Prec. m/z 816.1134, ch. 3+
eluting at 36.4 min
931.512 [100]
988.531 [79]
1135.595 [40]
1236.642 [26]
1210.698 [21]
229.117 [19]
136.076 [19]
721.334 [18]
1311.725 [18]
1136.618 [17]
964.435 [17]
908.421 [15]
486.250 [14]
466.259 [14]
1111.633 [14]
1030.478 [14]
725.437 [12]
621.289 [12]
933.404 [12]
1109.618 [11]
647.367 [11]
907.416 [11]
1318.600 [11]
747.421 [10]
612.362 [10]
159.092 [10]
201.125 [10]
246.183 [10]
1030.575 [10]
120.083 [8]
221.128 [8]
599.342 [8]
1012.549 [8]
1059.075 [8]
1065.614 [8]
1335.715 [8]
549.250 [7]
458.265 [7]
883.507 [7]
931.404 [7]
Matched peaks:
246.183,y2 +VK
747.421,y7
931.512,y9 +PS
466.259,y9^2
988.531,y10 +G
1135.595,y11 +F
1236.642,y12 +T
1335.715,y13 +V
1030.575,y20^2
1059.075,y21^2 +G
1109.618,y22^2 +T
229.117,b2 +VE
486.250,b5 +TGV
599.342,b6 +I
1012.549,b10
1111.633,b11 +V
1210.698,b12 +V
1311.725,b13 +T
458.265,y4-18
647.367,b13-18^2
201.125,a2
120.083,immonium F
Proposed peptide: VETGVIKPGMVVTFGPSGLTTEVK - 99%
Bonds covered: 13 of 23
Protein match: Elongation factor 1-alpha (CEY00_Acc24787, A0A2R6PWQ9)
Neutral mass: 2445.318 Da

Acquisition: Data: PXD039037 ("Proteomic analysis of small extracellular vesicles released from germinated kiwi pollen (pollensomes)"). Sample source (organism): Actinidia chinensis. Sample conditions: material: extracellular vesicles from pollen; treatment: germinated pollen; medium: germination medium (10% sucrose, boric acid, calcium nitrate). Digestion of the proteins employed trypsin. What were the spectra measured on? TripleTOF 6600.